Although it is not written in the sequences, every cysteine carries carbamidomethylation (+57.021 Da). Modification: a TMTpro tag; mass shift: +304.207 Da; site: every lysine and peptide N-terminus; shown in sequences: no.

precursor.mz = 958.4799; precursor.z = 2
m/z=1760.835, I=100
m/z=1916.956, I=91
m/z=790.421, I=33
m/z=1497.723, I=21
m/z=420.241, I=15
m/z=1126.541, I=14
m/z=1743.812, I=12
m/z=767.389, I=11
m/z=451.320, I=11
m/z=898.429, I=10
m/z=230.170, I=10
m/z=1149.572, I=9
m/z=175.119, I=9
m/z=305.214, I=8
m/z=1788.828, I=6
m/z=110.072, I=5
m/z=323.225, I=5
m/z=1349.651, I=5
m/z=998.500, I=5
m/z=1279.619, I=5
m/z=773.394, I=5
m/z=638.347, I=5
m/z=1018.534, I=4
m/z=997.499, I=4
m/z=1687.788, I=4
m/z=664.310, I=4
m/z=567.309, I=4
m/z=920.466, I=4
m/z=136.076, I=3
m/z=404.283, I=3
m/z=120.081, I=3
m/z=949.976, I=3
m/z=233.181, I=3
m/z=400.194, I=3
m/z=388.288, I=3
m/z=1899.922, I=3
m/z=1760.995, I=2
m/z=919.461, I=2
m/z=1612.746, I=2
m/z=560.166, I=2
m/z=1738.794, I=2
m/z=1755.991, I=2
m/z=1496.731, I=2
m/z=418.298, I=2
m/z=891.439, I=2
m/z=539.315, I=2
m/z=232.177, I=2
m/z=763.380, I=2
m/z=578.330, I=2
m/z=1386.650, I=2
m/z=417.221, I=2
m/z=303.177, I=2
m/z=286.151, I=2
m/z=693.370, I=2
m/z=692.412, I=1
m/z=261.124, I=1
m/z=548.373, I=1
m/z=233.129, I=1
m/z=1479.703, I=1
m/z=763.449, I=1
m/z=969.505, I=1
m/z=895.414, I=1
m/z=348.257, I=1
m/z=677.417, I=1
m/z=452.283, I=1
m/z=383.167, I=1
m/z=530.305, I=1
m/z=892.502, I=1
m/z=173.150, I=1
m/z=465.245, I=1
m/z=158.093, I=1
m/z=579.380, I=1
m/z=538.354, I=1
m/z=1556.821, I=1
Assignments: y1 +R = 175.119 | y2 +Q = 303.177 | y3 +N = 417.221 | y4 +L = 530.305 | y5 +Y = 693.370 | y6 +P = 790.421 | y7 +E = 919.461 | y8 +V = 1018.534 | y9 +M = 1149.572 | y11 +AE = 1349.651 | y12 +F = 1496.731 | b1 +D = 420.241 | b2 +F = 567.309 | b3 +A = 638.347 | b4 +E = 767.389 | b5 +M = 898.429 | b6 +V = 997.499 | b7 +E = 1126.541 | b9 +PY = 1386.650 | y1-NH3 = 158.093 | y2-NH3 = 286.151 | y3-NH3 = 400.194 | y6-NH3 = 773.394 | y12-NH3 = 1479.703 | a2 = 539.315 | a6 = 969.505 | prec-NH3^2+ = 949.976 | imm(F) = 120.081 | imm(Y) = 136.076 | intact tag = 305.214 | b6 13C = 998.500
Possible sequences:
#1 DFAEMVEPYLNQR (firm)
Elemental formula: C79[13C]7H131N19[15N]2O26S
Mass error: -0.9 ppm
Explained intensity: 34%
Protein: GTP-binding protein 8 (GTPBP8, A0A9F5MRG5)
Species: Python bivittatus
Measured neutral mass: 1914.945 Da
Residues whose order the peaks leave open: none

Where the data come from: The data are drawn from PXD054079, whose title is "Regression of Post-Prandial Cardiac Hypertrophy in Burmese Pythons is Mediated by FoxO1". Source species: Python bivittatus. Experimental condition: material: heart ventricle tissue; mixed: pooled feeding timepoints (TMT multiplex). Enzymatic digestion was performed using trypsin. Instrument | Q Exactive HF-X. Processing: isotope clusters collapsed and converted to charge 1; other peaks left as measured.